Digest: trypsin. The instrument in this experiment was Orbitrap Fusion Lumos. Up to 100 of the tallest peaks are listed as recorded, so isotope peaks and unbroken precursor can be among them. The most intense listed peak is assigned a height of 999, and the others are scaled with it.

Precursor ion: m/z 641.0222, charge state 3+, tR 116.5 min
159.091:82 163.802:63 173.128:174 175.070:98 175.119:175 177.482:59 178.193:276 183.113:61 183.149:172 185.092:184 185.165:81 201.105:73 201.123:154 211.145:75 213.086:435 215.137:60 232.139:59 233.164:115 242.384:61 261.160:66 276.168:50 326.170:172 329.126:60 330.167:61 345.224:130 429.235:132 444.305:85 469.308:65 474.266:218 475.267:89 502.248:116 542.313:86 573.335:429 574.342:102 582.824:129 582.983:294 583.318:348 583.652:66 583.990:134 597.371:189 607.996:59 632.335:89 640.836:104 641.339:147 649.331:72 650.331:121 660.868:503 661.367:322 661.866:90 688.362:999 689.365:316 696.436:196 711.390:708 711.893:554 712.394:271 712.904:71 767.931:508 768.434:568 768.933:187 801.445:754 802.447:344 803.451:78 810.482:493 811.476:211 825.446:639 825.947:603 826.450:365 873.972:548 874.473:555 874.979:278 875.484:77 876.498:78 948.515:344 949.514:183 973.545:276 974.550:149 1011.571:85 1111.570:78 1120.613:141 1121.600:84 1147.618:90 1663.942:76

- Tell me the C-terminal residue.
  Arginine (R)

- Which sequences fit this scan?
  1. KQIVAGVNYFLDVELGR: high, 99%

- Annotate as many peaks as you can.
  m/z 175.119: y1
m/z 232.139: y2
m/z 345.224: y3
m/z 474.266: y4
m/z 573.335: y5
m/z 688.362: y6
m/z 801.445: y7
m/z 948.515: y8
m/z 1111.570: y9
m/z 469.308: b4
m/z 597.371: b6
m/z 696.436: b7
m/z 810.482: b8
m/z 973.545: b9
m/z 1120.613: b10
m/z 873.972: b16^2
m/z 233.164: int(FL-CO)
m/z 261.160: int(FL)
m/z 475.267: y4 isotope
m/z 574.342: y5 isotope
m/z 689.365: y6 isotope
m/z 802.447: y7 isotope
m/z 803.451: y7 2nd isotope
m/z 874.473: b16^2 isotope
m/z 874.979: b16^2 2nd isotope
m/z 875.484: b16^2 3rd isotope
m/z 949.514: y8 isotope
m/z 974.550: b9 isotope

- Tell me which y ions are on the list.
  y1, y2, y3, y4, y5, y6, y7, y8 and y9.

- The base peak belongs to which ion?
  m/z 688.362 = y6; the last 6 residues (DVELGR), charge 1+.

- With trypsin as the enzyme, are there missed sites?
  Yes, 1: after K1.

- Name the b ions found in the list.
  b4, b6, b7, b8, b9, b10 and b16.